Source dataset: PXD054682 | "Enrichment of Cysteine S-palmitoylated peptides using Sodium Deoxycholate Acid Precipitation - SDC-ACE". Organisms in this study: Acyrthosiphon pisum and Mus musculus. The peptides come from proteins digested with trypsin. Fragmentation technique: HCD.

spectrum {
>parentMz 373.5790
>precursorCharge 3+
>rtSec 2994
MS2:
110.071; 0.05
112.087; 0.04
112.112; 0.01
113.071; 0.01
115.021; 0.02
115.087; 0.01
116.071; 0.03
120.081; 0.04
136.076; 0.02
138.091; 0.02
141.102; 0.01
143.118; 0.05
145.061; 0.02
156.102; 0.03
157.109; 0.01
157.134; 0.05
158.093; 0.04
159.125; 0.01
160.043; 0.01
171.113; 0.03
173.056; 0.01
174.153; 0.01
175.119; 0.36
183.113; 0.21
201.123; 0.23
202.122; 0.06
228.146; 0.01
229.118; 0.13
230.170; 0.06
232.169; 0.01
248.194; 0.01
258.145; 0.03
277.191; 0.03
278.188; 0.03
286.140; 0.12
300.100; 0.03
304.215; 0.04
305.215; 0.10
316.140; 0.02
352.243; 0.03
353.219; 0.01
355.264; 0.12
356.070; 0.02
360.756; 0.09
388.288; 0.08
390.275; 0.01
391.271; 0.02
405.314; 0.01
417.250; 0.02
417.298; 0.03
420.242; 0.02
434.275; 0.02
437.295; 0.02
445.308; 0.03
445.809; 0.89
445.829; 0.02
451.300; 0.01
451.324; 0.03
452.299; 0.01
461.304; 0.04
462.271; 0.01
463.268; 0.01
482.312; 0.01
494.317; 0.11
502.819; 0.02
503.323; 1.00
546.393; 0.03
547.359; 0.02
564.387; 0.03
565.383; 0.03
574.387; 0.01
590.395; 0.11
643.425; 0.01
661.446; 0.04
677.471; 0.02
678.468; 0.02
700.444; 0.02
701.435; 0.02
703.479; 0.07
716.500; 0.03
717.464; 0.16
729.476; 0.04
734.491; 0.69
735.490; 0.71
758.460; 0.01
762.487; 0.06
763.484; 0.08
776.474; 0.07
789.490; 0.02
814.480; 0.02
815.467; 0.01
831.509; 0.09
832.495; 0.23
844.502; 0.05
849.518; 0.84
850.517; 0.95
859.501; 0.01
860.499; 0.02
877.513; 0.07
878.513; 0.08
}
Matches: {"LDGLLK(tmtpro)R": "uncertain, 50%", "IDGLLK(tmtpro)R": "uncertain, 50%"}
Precursor neutral mass: 1117.715 Da
Assigned peaks (first sequence): 112.09 is imm R-NH3; 157.11 is y1-H2O+; 158.09 is y1-NH3+; 175.12 is y1+; 201.12 is a2+; 229.12 is b2+; 258.15 is a3+; 286.14 is b3+; 304.22 is y2++; 305.22 is intact tag; 352.24 is y3-NH3++; 360.76 is y3++; 417.30 is y4++; 437.30 is y5-NH3++; 445.81 is y5++; 494.32 is y6-H2O++; 503.32 is y6++; 590.40 is y2-NH3+; 703.48 is y3-NH3+; 716.50 is internal GLLK(tmtpro)